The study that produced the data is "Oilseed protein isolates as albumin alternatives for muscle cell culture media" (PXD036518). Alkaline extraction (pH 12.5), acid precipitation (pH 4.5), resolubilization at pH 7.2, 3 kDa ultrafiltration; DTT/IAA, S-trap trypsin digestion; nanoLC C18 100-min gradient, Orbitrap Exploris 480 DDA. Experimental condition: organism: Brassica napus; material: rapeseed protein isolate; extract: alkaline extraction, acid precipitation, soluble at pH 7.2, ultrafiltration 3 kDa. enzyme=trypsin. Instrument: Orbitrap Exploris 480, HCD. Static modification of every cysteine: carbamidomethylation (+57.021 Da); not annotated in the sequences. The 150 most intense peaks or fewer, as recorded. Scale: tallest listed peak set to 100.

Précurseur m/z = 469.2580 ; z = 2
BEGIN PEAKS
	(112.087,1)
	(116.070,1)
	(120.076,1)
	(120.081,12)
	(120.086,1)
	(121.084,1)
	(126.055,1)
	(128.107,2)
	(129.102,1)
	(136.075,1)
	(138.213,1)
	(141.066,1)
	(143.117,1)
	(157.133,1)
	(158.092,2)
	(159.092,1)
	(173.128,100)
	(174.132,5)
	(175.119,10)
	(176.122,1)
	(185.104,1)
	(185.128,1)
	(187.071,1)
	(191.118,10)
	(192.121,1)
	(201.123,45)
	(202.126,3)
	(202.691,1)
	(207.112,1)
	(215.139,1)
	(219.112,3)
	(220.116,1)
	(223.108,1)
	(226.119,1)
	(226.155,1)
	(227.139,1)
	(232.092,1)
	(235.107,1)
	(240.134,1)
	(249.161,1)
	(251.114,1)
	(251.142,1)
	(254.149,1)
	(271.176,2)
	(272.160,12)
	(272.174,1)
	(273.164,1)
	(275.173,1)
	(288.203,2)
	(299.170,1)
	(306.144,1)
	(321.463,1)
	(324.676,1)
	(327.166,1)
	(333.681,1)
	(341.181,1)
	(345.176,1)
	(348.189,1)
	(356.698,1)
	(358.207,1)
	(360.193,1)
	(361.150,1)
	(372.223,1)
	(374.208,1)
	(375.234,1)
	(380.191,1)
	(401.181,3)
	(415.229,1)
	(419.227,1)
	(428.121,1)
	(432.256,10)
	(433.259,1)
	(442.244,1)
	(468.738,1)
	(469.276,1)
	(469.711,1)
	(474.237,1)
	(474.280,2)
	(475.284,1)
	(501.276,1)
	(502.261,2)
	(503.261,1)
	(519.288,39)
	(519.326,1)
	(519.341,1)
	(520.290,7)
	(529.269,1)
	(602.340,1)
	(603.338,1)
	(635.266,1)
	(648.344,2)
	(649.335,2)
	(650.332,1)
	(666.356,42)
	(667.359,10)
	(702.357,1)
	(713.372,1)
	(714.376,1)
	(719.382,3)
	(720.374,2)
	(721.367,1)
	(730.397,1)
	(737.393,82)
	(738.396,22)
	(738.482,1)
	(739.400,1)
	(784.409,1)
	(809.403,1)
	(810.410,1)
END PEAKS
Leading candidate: SLAFSGSLR, probability 0.99
PTMs: none
Chemical formula: C41H68N12O13
Calculated mass: 936.5029 Da
Explained intensity: 91%
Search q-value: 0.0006
Neutral mass: 936.501 Da
Residues the ladder does not order: S1-L2
Explained peaks:
  112.087 immonium R-NH3
  120.081 immonium F
  121.084 immonium F 13C
  157.133 internal-LA-CO
  158.092 y1-NH3
  173.128 a2
  174.132 a2 13C
  175.119 y1
  176.122 y1 13C
  185.128 internal-LA
  191.118 internal-AF-CO
  192.121 internal-AF-CO 13C
  201.123 b2
  202.126 b2 13C
  207.112 internal-FS-CO
  219.112 internal-AF
  220.116 internal-AF 13C
  232.092 internal-SGS
  235.107 internal-FS
  251.142 y5-H2O 2+
  254.149 b3-H2O
  271.176 y2-NH3
  272.160 b3
  273.164 b3 13C
  288.203 y2
  306.144 internal-AFS
  324.676 y6-H2O 2+
  333.681 y6 2+
  345.176 internal-SGSL
  358.207 y3-NH3
  360.193 y7-H2O 2+
  375.234 y3
  415.229 y4-NH3
  419.227 b4
  432.256 y4
  433.259 y4 13C
  501.276 y5-H2O
  502.261 y5-NH3
  503.261 y5-NH3 13C
  519.288 y5
  520.290 y5 13C
  648.344 y6-H2O
  649.335 y6-NH3
  666.356 y6
  667.359 y6 13C
  719.382 y7-H2O
  737.393 y7
  738.396 y7 13C
  739.400 y7 13C2